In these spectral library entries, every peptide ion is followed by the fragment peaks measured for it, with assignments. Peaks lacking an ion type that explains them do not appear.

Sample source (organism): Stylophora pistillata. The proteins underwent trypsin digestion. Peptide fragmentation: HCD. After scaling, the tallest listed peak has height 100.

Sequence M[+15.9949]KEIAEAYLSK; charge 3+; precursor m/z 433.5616
129.102: 100 y1-H2O
130.086: 20 y1-NH3
136.076: 73 imm Y
147.113: 32 y1
216.134: 13 y2-H2O
234.145: 48 y2
276.138: 10 b2
347.228: 25 y3
405.180: 16 b3
510.295: 25 y4
518.261: 19 b4
581.332: 26 y5
692.360: 14 y6-H2O
710.376: 23 y6
ID confidence: secure

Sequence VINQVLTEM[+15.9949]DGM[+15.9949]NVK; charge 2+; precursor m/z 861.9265
129.102: 42 y1-H2O
147.113: 28 y1
185.164: 46 a2
213.159: 39 b2
327.202: 31 b3
342.176: 50 int NQV
455.261: 59 b4
554.329: 32 b5
564.283: 29 y5
826.335: 23 y7
992.431: 51 y9-CH4SO
1056.431: 71 y9
1105.520: 88 y10-CH4SO
1169.516: 100 y10
1268.583: 36 y11
ID confidence: secure

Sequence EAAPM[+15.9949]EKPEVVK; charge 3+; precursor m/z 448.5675
129.102: 34 y1-H2O
130.086: 15 y1-NH3
147.112: 24 y1
173.092: 10 a2
173.128: 7 y3(2+)
183.076: 15 b2-H2O
246.181: 7 y2
286.176: 9 y5(2+)
358.195: 100 y9(3+)
456.264: 7 y8-CH4SO(2+)
488.264: 23 y8(2+)
504.789: 35 y9-CH4SO(2+)
527.784: 8 y9-H2O(2+)
536.789: 96 y9(2+)
540.307: 10 y10-CH4SO(2+)
571.346: 18 y5
572.303: 19 y10(2+)
699.441: 4 y6
ID confidence: secure